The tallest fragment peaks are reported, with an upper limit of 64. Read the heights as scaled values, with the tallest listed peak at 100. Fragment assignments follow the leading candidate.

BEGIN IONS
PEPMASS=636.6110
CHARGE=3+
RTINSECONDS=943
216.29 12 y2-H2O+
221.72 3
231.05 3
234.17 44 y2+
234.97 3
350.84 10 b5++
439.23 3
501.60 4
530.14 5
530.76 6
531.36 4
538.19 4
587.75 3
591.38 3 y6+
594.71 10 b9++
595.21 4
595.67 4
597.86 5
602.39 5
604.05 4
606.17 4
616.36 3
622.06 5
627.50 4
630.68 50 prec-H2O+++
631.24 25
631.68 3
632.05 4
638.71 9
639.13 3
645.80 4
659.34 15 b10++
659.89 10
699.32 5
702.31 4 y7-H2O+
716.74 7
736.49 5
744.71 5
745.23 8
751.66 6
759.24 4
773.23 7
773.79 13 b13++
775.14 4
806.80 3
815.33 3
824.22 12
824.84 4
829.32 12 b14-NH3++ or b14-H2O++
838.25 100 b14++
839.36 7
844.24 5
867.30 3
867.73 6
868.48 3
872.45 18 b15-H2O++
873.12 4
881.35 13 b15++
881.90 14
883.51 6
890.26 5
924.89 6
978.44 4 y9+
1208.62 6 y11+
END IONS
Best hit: REREETEEEENGGESK
Confidence: 0.99
Formula: C73H118N24O36
Calculated monoisotopic mass: 1906.8141 Da
Error: -1.5 ppm
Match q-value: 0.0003
Neutral mass: 1906.811 Da
Residues the ladder does not order: R1-E5, T6-E7, N11-G13

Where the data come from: The sample comes from Arabidopsis thaliana. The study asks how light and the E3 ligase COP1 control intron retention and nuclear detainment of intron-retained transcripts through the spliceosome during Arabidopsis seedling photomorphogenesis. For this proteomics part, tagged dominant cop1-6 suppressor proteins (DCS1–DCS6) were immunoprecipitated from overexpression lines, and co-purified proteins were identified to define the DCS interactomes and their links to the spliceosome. Protein cleavage by trypsin. The instrument was Orbitrap Fusion, and the fragmentation method was HCD. Fragment m/z values are accurate only to about 0.5.